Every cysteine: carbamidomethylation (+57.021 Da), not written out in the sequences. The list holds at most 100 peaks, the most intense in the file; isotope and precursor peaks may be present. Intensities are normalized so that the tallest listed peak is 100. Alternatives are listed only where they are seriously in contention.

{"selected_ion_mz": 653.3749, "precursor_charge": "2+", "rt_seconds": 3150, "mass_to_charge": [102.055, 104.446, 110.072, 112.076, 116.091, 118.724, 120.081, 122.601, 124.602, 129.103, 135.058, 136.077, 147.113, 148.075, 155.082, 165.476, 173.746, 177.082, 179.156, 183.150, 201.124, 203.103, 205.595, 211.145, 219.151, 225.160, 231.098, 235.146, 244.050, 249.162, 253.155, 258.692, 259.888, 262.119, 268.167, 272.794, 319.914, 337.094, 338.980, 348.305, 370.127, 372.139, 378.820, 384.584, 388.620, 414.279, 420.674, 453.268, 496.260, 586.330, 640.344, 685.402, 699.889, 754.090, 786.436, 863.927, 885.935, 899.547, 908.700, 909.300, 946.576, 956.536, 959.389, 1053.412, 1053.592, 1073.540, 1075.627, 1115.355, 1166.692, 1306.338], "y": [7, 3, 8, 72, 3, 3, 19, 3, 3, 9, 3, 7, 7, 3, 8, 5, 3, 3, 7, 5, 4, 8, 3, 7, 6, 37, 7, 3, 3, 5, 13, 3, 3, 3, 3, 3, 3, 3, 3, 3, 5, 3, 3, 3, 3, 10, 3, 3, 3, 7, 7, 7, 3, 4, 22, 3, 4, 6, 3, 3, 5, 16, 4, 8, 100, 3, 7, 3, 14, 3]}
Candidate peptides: {"[+42.0106]-PLPGITVGDIGPK": 0.99}
Molecular formula: C60H100N14O18; Precursor mass error: +1.0 ppm; Explained intensity: 61%; Protein match: Peroxisomal acyl-coenzyme A oxidase 1 (ACOX1, Q15067); Stretches of unproven order: G4-I5, G8-D9, I10-P12
Matched peaks: 147.113 y1 | 414.279 y4 | 586.330 y6 | 685.402 y7 | 786.436 y8 | 956.536 y10 | 1053.592 y11 | 1166.692 y12 | 253.155 b2 | 129.103 y1-18 | 235.146 b2-18 | 112.076 a1 | 225.160 a2 | 155.082 internal PG | 183.150 internal LP-28 | 201.124 internal TV | 211.145 internal LP | 268.167 internal LPG

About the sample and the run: Biological source: Homo sapiens. Cleaved with trypsin. Fragmentation | HCD.